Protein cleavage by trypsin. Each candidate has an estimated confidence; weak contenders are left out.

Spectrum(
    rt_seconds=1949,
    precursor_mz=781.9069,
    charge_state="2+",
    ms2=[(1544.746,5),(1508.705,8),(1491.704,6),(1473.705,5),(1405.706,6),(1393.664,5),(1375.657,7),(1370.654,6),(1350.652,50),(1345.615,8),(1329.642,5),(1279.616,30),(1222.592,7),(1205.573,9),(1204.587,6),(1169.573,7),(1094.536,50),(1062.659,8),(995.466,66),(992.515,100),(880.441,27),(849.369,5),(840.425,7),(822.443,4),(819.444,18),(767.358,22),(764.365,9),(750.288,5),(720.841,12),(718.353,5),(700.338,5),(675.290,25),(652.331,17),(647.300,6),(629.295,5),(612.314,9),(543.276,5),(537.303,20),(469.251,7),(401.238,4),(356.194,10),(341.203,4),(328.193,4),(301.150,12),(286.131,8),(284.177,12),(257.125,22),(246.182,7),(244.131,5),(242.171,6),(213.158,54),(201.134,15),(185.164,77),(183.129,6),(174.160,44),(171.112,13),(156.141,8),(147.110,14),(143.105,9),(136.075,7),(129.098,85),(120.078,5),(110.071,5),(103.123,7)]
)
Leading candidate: IVAGQVDLDDAGYVK, confident, 99%
PTMs: none
Calculated monoisotopic mass: 1561.7988 Da
Precursor mass error: +0.3 ppm
Cleavages seen: 11 of 14
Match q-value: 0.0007
Neutral mass: 1561.799 Da
Order taken from the database: I1-V2, A11-Y13
Explained peaks:
147.110 → y1
246.182 → y2
537.303 → y5
652.331 → y6
767.358 → y7
880.441 → y8
995.466 → y9
1094.536 → y10
1222.592 → y11
1279.616 → y12
1350.652 → y13
213.158 → b2
1204.587 → y11-H2O
1205.573 → y11-NH3
185.164 → a2
171.112 → VA internal
257.125 → AGQ internal
356.194 → VAGQ internal
136.075 → imm(Y)